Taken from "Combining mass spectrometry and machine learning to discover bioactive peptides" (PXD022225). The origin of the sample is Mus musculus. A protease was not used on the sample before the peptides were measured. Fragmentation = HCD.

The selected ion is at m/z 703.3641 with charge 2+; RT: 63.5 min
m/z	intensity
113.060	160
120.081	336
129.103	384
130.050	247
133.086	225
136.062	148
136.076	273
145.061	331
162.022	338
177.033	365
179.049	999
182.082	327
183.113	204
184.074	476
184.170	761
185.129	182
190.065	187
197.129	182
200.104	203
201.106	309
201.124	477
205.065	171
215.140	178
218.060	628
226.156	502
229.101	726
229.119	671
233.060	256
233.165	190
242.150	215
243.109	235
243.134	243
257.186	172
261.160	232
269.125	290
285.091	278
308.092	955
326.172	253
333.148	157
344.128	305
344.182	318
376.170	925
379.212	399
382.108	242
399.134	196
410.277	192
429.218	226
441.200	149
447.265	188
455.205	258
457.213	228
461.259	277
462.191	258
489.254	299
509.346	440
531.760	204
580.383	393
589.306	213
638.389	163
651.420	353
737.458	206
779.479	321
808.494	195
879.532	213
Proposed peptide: LDPKIAVAAQNCY (high, 99%)
Modified residues: none
Calculated mass: 1404.7071 Da
Intensity explained: 18%
Protein's organism: Mus musculus
Measured neutral mass: 1404.714 Da
Order not shown by the fragments: L1-D2, K4-A6
Fragment annotation: {"immonium Y": 136.08, "y1+": 182.08, "a2+": 201.12, "b2+": 229.12, "y2+": 285.09, "b3+": 326.17, "y3-NH3+": 382.11, "y3+": 399.13, "y11++": 589.31, "b6+": 638.39, "b7+": 737.46, "b8+": 808.49, "b9+": 879.53}